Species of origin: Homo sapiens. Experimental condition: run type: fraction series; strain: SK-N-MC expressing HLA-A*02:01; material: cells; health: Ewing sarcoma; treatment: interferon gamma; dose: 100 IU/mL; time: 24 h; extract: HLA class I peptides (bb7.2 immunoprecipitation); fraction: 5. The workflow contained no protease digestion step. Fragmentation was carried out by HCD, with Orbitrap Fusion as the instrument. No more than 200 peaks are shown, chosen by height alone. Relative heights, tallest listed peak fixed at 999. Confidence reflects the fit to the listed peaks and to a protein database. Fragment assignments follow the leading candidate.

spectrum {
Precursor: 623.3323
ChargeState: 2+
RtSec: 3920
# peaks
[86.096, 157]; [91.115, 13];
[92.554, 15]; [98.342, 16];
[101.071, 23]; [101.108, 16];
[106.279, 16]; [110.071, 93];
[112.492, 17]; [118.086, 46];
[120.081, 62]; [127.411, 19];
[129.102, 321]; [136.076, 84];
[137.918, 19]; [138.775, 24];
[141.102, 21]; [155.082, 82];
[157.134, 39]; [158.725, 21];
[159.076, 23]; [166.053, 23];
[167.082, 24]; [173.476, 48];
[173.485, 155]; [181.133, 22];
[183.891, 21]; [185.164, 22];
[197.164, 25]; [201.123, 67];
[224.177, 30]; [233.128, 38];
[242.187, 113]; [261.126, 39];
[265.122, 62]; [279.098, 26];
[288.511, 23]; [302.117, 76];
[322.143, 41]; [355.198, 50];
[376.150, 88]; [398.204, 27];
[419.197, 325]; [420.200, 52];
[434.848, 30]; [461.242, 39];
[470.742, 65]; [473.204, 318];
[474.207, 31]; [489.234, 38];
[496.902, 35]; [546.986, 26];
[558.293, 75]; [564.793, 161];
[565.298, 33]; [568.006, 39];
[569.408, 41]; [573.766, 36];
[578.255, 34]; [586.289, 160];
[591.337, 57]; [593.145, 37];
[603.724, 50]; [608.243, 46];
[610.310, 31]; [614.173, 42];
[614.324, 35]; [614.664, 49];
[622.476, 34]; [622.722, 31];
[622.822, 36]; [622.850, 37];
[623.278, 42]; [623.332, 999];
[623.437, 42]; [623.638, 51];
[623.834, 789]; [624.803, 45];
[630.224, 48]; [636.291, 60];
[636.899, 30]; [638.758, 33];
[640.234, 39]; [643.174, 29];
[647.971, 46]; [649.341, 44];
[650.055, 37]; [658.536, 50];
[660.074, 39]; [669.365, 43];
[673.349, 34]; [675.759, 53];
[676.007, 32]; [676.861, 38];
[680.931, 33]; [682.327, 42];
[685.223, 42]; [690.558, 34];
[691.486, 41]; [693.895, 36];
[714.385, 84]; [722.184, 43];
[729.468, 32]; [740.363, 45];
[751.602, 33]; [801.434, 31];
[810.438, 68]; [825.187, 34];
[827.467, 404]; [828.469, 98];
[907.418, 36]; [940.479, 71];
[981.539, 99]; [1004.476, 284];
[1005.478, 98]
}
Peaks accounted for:
118.086: y1
265.122: y2
322.143: y3
419.197: y4
907.418: y8
1004.476: y9
242.187: b2
714.385: b6
827.467: b7
981.539: b9
564.793: b10++
201.123: y2-CH4SO
355.198: y4-CH4SO
940.479: y9-CH4SO
224.177: b2-H2O
810.438: b7-NH3
101.108: a1
591.337: precursor-CH4SO++
614.324: precursor-H2O++
623.332: precursor++
302.117: internal PGM(ox)
376.150: internal PYD
473.204: internal PPYD
489.234: internal PYDI
586.289: internal PPYDI
86.096: Imm-L/I
136.076: Imm-Y
420.200: y4 iso1
474.207: internal PPYD iso1
565.298: b10++ iso1
623.834: precursor++ iso1
828.469: b7 iso1
1005.478: y9 iso1
Candidate: KLPPYDIPGM(ox)V
ID confidence: very strong
Elemental formula: C58H92N12O16S
Theoretical neutral mass: 1244.6475 Da
Explained intensity: 60%
Bond coverage: 7 of 10
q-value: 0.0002
From protein: Nuclear pore complex protein Nup160 (NUP160, Q12769)
Taxon: Homo sapiens
Measured neutral mass: 1244.650 Da
Order taken from the database: K1-L2, P4-D6